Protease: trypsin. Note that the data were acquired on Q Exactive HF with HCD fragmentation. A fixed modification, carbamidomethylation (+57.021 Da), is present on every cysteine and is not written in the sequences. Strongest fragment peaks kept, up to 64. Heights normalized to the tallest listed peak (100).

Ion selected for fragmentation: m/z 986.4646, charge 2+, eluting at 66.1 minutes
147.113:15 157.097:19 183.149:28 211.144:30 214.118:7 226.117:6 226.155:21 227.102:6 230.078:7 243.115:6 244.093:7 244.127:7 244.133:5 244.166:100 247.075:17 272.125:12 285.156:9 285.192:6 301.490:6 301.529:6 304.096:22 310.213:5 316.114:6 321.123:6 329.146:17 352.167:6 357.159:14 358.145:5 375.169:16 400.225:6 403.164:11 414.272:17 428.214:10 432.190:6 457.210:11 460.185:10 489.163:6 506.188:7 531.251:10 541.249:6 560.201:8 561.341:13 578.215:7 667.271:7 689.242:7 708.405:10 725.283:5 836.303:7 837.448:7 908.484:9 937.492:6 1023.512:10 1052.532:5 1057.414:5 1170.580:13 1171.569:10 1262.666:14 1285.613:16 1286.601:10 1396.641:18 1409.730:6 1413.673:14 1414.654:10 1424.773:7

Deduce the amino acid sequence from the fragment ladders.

The precursor, m/z 986.4646 with charge state 2+, has neutral mass 1970.915 Da.

From the C-terminus, the y series, with water plus one proton (19.018) as its origin:
y1 147.113: +128.095 = K
y2 244.166: +97.053 = P
y4 414.272: +170.106 = a gap that could be A + V, or G + L/I
y5 561.341: +147.069 = F
y6 708.405: +147.064 = F
y7 837.448: +129.043 = E
y8 908.484: +71.036 = A
y9 1023.512: +115.028 = D
y10 1170.580: +147.068 = F
y11 1285.613: +115.033 = D
y12 1413.673: +128.060 = Q
MH+ minus the last y ion: 558.25 = an open gap

b ladder as read from the N-terminus, with a proton (1.007) as the base:
b? 157.097: +156.090 = a gap that could be R, or G + V
b? 403.164: +246.067 = a gap that could be D + M
b? 460.185: +57.021 = G

From b 460.185, y 1413.673 and the neutral mass: 99.07 = V

From these steps alone: {156.090}{246.067}GVQDFDAEFF{170.106}PK.

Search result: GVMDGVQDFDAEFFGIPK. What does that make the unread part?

GV weighs 156.090, for the gap of 156.090.
MD weighs 246.067, for the gap of 246.067.
GI weighs 170.106, for the gap of 170.106.
Calculated mass 1970.908 Da; observed 1970.915 Da.

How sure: 0.99
Assigned peaks:
ion	m/z
y1	147.113
y2	244.166
y4	414.272
y5	561.341
y6	708.405
y7	837.448
y8	908.484
y9	1023.512
y10	1170.580
y11	1285.613
y12	1413.673
b2	157.097
b4	403.164
b5	460.185
y2-H2O	226.155
y12-NH3	1396.641
b6-H2O	541.249
a4	375.169
a5	432.190
int(DGV)	272.125
int(GVQ)	285.156
int(MDG)	304.096
int(DAE)	316.114
int(FFG)	352.167
int(QDFD)	506.188